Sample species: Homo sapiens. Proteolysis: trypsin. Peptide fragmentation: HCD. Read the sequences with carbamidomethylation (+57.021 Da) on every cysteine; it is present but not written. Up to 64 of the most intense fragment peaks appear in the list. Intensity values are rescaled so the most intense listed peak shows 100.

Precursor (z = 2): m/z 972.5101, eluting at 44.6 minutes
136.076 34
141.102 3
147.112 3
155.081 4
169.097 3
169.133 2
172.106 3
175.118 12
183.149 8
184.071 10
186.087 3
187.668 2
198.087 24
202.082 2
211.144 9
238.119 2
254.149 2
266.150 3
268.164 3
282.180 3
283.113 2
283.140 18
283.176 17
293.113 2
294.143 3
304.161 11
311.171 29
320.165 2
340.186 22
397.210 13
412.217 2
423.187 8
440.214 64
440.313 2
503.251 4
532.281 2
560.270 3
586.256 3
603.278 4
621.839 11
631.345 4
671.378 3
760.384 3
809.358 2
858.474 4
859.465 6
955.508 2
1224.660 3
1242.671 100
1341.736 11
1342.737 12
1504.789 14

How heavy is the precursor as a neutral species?
Mass (neutral) 1943.006 Da, computed as (m/z − 1.00728) × 2.

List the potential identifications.
1. (+43.01)-GPLEYVPSAKVEVVEER: firm, 99%

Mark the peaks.
immonium Y (136.08), y1 (175.12), internal PL-CO (183.15), b2 (198.09), internal PL (211.14), a3 (283.18), internal EY (293.11), y2 (304.16), b3 (311.17), internal PLE (340.19), a4 (412.22), b4 (440.21), internal PLEY (503.25), y4 (532.28), b5 (603.28), y11(2+) (621.84), y5 (631.35), y12(2+) (671.38), y6 (760.38), y7 (859.47), y11-H2O (1224.66), y11 (1242.67), y12 (1341.74), y12 iso1 (1342.74), y13 (1504.79)

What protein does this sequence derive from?
Major vault protein (MVP, Q14764), residues 361 to 377.